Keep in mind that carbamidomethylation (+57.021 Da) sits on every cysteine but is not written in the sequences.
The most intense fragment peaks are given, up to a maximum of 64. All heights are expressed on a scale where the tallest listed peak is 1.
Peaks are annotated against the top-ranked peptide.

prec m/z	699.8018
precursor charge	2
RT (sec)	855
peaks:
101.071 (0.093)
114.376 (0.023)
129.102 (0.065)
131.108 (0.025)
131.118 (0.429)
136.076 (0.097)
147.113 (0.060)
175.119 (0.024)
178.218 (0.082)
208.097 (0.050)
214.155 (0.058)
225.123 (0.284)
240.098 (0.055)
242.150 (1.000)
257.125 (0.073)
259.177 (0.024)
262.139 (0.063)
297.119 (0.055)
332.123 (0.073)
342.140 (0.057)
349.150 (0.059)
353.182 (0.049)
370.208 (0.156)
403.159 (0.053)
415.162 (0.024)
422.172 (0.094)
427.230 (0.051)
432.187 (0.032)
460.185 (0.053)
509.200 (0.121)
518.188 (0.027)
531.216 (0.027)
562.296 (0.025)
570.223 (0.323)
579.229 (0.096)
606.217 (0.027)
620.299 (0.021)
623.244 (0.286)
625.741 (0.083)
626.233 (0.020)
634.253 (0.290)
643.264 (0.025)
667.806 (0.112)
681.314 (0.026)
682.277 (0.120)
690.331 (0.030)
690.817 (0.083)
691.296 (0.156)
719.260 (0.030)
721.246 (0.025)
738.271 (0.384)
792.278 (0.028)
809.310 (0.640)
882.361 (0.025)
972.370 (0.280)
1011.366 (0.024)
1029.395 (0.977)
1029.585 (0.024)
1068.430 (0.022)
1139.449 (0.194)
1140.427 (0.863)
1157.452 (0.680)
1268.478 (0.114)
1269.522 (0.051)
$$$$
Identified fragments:
101.071: Imm-Q
129.102: y1-H2O
136.076: Imm-Y
147.113: y1
214.155: a2
225.123: b2-NH3
242.150: b2
257.125: internal-QQ
262.139: y2
349.150: internal-QGY
353.182: b3-NH3
370.208: b3
422.172: y3
427.230: b4
509.200: y4
570.223: y10-H2O++
579.229: y10++
606.217: y5-NH3
623.244: y5
634.253: y11-H2O++
643.264: y11++
721.246: y6-NH3
738.271: y6
792.278: y7-NH3
809.310: y7
972.370: y8
1029.395: y9
1139.449: y10-H2O
1140.427: y10-NH3
1157.452: y10
1268.478: y11-NH3
Call: LQQGYADNSCDK
Reliability: confident, 99%
Mods: only the fixed ones
Formula: C56H87N17O23S
Theoretical neutral mass: 1397.5881 Da
Observed mass: 1397.589 Da
Cleavage: one end was not made by the enzyme

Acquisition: Sample conditions: run type: standard; material: synthetic tryptic peptide pool. Instrument and fragmentation method: Orbitrap Fusion ETD, HCD. The sample consists of synthetic peptides.